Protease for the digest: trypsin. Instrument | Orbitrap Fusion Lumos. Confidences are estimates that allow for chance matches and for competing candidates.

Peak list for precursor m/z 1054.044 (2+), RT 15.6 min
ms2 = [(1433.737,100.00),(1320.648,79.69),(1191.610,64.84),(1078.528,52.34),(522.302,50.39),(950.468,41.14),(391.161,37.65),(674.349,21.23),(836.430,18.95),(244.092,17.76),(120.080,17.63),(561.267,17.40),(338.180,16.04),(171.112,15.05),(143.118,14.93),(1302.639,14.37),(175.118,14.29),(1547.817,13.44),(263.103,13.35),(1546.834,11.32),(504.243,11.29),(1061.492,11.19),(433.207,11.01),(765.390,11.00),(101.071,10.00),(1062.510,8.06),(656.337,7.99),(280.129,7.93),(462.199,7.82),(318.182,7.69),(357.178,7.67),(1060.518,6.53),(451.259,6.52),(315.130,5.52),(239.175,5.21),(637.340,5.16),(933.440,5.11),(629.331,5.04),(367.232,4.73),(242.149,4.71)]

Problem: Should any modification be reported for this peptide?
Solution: Modifications to report: none.

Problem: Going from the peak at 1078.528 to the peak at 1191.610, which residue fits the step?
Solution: Measured gap 113.082 versus residue mass 113.084: a match to leucine or isoleucine (L/I).

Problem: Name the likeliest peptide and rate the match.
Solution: AVFDQIIELQNAQDAIYR
Chance of being right: 99%

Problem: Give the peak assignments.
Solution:
m/z 175.12: y1
m/z 338.18: y2
m/z 451.26: y3
m/z 522.30: y4
m/z 765.39: y6
m/z 836.43: y7
m/z 950.47: y8
m/z 1078.53: y9
m/z 1191.61: y10
m/z 1320.65: y11
m/z 1433.74: y12
m/z 1546.83: y13
m/z 171.11: b2
m/z 318.18: b3
m/z 433.21: b4
m/z 561.27: b5
m/z 674.35: b6
m/z 933.44: y8-NH3
m/z 1060.52: y9-H2O
m/z 1061.49: y9-NH3
m/z 1302.64: y11-H2O
m/z 656.34: b6-H2O
m/z 143.12: a2
m/z 242.15: QI internal
m/z 244.09: DQ internal
m/z 263.10: FD internal
m/z 315.13: AQD internal
m/z 357.18: DQI internal
m/z 391.16: FDQ internal
m/z 504.24: FDQI internal
m/z 101.07: imm. Q
m/z 120.08: imm. F

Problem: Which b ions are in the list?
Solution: b2, b3, b4, b5 and b6.

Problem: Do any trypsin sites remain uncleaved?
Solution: None were missed.

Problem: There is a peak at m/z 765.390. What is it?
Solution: m/z 765.390, ion y6, the last 6 residues (QDAIYR), charge 1+.